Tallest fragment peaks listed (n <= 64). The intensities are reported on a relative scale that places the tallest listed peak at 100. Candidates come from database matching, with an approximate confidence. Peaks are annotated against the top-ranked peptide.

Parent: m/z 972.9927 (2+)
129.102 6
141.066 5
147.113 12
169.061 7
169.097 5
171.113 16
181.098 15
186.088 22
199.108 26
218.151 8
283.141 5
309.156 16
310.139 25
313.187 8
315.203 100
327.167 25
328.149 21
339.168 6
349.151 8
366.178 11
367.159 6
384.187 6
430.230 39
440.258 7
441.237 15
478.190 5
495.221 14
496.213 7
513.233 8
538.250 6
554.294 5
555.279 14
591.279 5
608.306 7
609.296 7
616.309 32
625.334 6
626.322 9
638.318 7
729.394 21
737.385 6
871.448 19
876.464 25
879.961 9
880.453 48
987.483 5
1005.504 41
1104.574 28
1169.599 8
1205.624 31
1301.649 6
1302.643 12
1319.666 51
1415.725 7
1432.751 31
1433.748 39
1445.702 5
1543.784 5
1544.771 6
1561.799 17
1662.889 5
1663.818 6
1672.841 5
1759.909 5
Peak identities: 147.113 = y1 +K, 218.151 = y2 +A, 315.203 = y3 +P, 430.230 = y4 +D, 616.309 = y5 +W, 729.394 = y6 +L, 876.464 = y7 +F, 1005.504 = y8 +E, 1104.574 = y9 +V, 1205.624 = y10 +T, 1319.666 = y11 +N, 1432.751 = y12 +L, 1561.799 = y13 +Q[Deamidated], 1759.909 = y15 +PT, 880.453 = y15++, 186.088 = b2 +AN, 283.141 = b3 +P, 384.187 = b4 +T, 513.233 = b5 +Q[Deamidated], 626.322 = b6 +L, 129.102 = y1-H2O, 1301.649 = y11-H2O, 1302.643 = y11-NH3, 1415.725 = y12-NH3, 1543.784 = y13-H2O, 1544.771 = y13-NH3, 871.448 = y15-H2O++, 169.061 = b2-NH3, 366.178 = b4-H2O, 367.159 = b4-NH3, 495.221 = b5-H2O, 608.306 = b6-H2O, 169.097 = int(PA), 171.113 = int(PT-CO), 181.098 = int(PT-H2O), 199.108 = int(PT), 310.139 = int(PTQ[Deamidated]-H2O), 328.149 = int(PTQ[Deamidated]), 441.237 = int(PTQ[Deamidated]L), 555.279 = int(PTQ[Deamidated]LN), 1433.748 = y12 isotope
Best hit: ANPTQ[Deamidated]LNTVEFLWDPAK
ID confidence: 99%
Mods: deamidation on Q5
Formula: C89H133N21O28
Precursor mass error: +4.1 ppm
Cleavages seen: 15 of 16
Source protein: Alpha-globin transcription factor CP2 (TFCP2, Q12800)
Residues: 165-181
Protein's organism: Homo sapiens

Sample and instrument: The sample material stems from Homo sapiens. Protease: trypsin. Note that fragmentation was by HCD.